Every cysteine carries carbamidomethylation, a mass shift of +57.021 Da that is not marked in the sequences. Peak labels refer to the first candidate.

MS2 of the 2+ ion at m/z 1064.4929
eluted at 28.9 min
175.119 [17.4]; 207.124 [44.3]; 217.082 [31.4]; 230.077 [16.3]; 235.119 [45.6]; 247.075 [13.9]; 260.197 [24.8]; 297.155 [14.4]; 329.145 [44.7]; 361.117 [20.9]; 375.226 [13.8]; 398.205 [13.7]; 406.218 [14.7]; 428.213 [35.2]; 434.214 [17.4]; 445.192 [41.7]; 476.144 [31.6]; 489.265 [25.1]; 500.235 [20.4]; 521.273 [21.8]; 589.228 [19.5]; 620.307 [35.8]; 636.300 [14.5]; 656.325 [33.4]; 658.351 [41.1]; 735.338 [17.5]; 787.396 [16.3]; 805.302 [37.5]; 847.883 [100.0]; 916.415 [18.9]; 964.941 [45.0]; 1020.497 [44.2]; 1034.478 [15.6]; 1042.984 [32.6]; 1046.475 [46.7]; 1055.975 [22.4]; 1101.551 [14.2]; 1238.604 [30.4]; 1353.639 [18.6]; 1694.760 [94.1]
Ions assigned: y1 175.119, y6 658.351, y7 787.396, y10 1101.551, y11 1238.604, y12 1353.639, y15 1694.760, y15^2 847.883, y16^2 916.415, y17^2 964.941, b3 297.155, b4 434.214, a4 406.218, precursor-NH3^2 1055.975
Best match: [Carbamyl]-GVPHPEDDHSQVEGPESLR
Probability: 0.99
PTMs: carbamylation on the N-terminus
Molecular formula: C88H134N28O34
Calculated monoisotopic mass: 2126.9617 Da
Mass error: +4.5 ppm
Protein match: Pyridoxal-dependent decarboxylase domain-containing protein 1 (PDXDC1, Q6P996)
Location: 770-788
Organism: Homo sapiens
Order not fixed by the main ion series: G1-V2, P5-D7, S10-V12, G14-L18

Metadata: Taxonomy: Homo sapiens. Sample details: clinical group: histologically normal; time: adult; material: monocytes; extract: basic reversed-phase peptide fractionation; method: basic reversed-phase fractionation, LTQ Orbitrap Elite; fraction: 11. The sample was digested using trypsin. Fragmentation | HCD.